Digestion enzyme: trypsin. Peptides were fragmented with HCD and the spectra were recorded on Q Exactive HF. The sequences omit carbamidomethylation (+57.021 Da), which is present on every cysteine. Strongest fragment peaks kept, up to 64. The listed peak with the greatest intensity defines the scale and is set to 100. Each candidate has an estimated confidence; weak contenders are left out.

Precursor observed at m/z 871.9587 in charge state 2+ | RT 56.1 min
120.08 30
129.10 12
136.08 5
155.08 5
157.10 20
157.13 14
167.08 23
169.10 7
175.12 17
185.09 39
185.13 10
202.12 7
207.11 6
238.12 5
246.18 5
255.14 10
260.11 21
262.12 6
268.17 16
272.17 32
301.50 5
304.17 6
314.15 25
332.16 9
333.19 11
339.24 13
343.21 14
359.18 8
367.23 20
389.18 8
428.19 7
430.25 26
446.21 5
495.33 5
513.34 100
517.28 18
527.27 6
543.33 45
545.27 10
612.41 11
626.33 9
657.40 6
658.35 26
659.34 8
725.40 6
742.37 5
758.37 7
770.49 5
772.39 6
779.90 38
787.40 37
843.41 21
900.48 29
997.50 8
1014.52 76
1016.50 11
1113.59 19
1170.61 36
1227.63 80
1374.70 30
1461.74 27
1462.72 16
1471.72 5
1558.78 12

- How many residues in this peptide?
  Peptide length = 17 residues.

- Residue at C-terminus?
  Arginine [R].

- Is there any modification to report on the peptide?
  No, none to report.

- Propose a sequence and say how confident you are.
  LAPSFGGVNLEDISAPR (secure)

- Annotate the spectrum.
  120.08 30 immonium F
129.10 12 int(GV-CO)
136.08 5 unknown
155.08 5 unknown
157.10 20 int(GV)
157.13 14 a2
167.08 23 int(PS-H2O)
169.10 7 int(AP)
175.12 17 y1
185.09 39 int(PS)
185.13 10 b2
202.12 7 unknown
207.11 6 unknown
238.12 5 unknown
246.18 5 unknown
255.14 10 y2-NH3
260.11 21 unknown
262.12 6 int(FGG)
268.17 16 unknown
272.17 32 y2
301.50 5 unknown
304.17 6 unknown
314.15 25 int(PSF-H2O)
332.16 9 int(PSF)
333.19 11 unknown
339.24 13 unknown
343.21 14 y3
359.18 8 unknown
367.23 20 unknown
389.18 8 int(PSFG)
428.19 7 unknown
430.25 26 y4
446.21 5 int(PSFGG)
495.33 5 unknown
513.34 100 unknown
517.28 18 unknown
527.27 6 unknown
543.33 45 y5
545.27 10 int(PSFGGV)
612.41 11 unknown
626.33 9 unknown
657.40 6 unknown
658.35 26 y6
659.34 8 unknown
725.40 6 unknown
742.37 5 unknown
758.37 7 unknown
770.49 5 unknown
772.39 6 unknown
779.90 38 y15^2
787.40 37 y7
843.41 21 unknown
900.48 29 y8
997.50 8 y9-NH3
1014.52 76 y9
1016.50 11 unknown
1113.59 19 y10
1170.61 36 y11
1227.63 80 y12
1374.70 30 y13
1461.74 27 y14
1462.72 16 unknown
1471.72 5 unknown
1558.78 12 y15

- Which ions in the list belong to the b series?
  b2.

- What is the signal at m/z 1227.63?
  mz=1227.63; ion=y12; description=the last 12 residues (GGVNLEDISAPR), charge 1+

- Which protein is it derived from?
  NADP-dependent malic enzyme (OGH68_24625, A0ABY6IBG4), residues 139 to 155.

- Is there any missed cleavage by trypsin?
  Missed cleavages: none.